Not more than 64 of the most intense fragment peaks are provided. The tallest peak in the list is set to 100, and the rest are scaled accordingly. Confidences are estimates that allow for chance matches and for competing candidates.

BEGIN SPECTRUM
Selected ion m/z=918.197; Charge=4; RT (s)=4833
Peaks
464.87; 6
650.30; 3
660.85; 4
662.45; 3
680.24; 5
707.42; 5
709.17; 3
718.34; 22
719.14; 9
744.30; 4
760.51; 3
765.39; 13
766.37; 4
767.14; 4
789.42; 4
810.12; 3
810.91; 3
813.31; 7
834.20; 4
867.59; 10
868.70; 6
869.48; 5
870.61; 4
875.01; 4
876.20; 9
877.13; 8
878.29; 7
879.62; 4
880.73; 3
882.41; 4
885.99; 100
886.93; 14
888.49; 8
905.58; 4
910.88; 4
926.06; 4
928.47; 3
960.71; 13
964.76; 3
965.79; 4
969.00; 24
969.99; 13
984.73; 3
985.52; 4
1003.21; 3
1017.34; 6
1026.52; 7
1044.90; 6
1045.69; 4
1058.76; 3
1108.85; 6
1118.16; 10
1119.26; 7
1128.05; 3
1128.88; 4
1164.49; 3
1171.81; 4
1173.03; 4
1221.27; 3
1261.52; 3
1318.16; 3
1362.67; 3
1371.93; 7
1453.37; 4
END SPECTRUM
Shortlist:
1. [TMT6plex]-K[TMT6plex]PEDWDEEMDGEWEPPVIQNPEYK[TMT6plex] with a sodium ion in place of a proton (+21.982 Da) (unlocalised) (40%)
Fragment matches: {"765.39": "y4", "879.62": "y5", "876.20": "y12++", "969.00": "y14++", "1026.52": "y15++", "1221.27": "y18++", "928.47": "b4", "960.71": "b12++", "1453.37": "b20++", "867.59": "b10++ or y12-NH3++", "766.37": "y4 iso1", "880.73": "y5 iso1"}

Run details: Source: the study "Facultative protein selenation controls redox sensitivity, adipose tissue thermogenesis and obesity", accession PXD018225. This sample is of Mus musculus origin. The protein sample was treated with trypsin for digestion. Measured on LTQ Orbitrap Velos (CID). MS2 resolution: low (0.5 m/z tolerance).